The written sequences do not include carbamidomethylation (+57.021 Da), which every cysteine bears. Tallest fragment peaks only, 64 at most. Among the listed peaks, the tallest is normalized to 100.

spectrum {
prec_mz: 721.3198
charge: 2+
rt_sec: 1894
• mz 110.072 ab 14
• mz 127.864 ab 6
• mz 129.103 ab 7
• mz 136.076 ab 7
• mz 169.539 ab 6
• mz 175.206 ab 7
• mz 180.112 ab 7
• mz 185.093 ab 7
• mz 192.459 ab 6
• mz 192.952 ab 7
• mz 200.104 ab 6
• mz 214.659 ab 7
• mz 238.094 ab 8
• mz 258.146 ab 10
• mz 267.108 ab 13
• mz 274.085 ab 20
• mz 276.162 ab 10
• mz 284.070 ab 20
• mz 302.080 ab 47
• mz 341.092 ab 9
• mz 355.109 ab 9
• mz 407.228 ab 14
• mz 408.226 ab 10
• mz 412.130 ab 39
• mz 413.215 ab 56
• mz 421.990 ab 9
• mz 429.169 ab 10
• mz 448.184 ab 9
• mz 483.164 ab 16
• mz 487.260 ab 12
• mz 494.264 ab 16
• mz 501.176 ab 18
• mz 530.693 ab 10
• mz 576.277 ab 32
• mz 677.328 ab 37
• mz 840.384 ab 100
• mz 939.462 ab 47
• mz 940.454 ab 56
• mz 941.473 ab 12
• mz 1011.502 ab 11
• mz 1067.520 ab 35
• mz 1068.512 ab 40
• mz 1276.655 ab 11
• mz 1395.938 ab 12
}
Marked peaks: y3 +HEK at 413.215, y4 +Y at 576.277, y5 +T at 677.328, y6 +Y at 840.384, y7 +V at 939.462, y9 +GA at 1067.520, y1-18 at 129.103, y2-18 at 258.146, AGA internal at 200.104, imm(H) at 110.072, imm(Y) at 136.076
Top hit: [+42.0106]-CTAGAVYTYHEK
Match confidence: strong, 90%
PTMs: acetylation on the N-terminus
Molecular formula: C63H92N16O21S
Error: -6.5 ppm
Explained intensity: 41%
Bonds covered: 6 of 11
From protein: Nitric oxide synthase-interacting protein (NOSIP, Q9Y314)
Position in protein: 8-19

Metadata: Sample organism: Homo sapiens. The data were collected using HCD fragmentation.